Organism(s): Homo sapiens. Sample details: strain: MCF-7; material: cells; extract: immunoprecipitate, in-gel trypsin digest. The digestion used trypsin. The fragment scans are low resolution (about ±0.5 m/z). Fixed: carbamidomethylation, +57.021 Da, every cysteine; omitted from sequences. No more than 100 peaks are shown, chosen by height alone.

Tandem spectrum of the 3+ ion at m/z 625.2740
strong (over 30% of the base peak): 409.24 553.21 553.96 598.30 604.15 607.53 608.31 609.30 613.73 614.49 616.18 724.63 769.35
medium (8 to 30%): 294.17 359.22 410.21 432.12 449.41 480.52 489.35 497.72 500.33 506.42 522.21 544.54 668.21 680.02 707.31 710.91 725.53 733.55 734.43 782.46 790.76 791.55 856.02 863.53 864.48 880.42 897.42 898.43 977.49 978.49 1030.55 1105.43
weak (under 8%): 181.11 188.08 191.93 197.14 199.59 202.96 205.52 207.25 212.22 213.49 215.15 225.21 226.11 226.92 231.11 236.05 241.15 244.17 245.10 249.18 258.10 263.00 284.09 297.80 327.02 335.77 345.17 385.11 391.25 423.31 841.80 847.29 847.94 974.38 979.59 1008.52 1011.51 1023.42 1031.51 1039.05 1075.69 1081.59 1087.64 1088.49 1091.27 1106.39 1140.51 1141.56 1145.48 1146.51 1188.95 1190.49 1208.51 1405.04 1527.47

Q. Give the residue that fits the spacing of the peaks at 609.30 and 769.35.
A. Peak-to-peak difference 160.05; matches cysteine (C) with carbamidomethylation, residue mass 160.03.

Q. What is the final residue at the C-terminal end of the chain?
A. K = lysine.

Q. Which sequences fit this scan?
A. TRELSM(ox)ENQCSLDM(ox)K
Assignment confidence: 99%

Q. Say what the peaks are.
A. 294.17 (y2); 409.24 (y3); 522.21 (y4); 609.30 (y5); 769.35 (y6); 385.11 (y6++); 897.42 (y7); 449.41 (y7++); 1011.51 (y8); 506.42 (y8++); 1140.51 (y9); 258.10 (b2); 500.33 (b4); 734.43 (b6); 863.53 (b7); 432.12 (b7++); 977.49 (b8); 489.35 (b8++); 1105.43 (b9); 553.21 (b9++); 733.55 (b12++); 790.76 (b13++); 864.48 (b14++); 391.25 (y3-H2O); 880.42 (y7-NH3); 241.15 (b2-NH3); 423.31 (b7-H2O++); 480.52 (b8-H2O++); 544.54 (b9-H2O++); 724.63 (b12-H2O++); 359.22 (a3); 410.21 (y3 iso1); 898.43 (y7 iso1); 1106.39 (b9 iso1); 1141.56 (y9 iso1)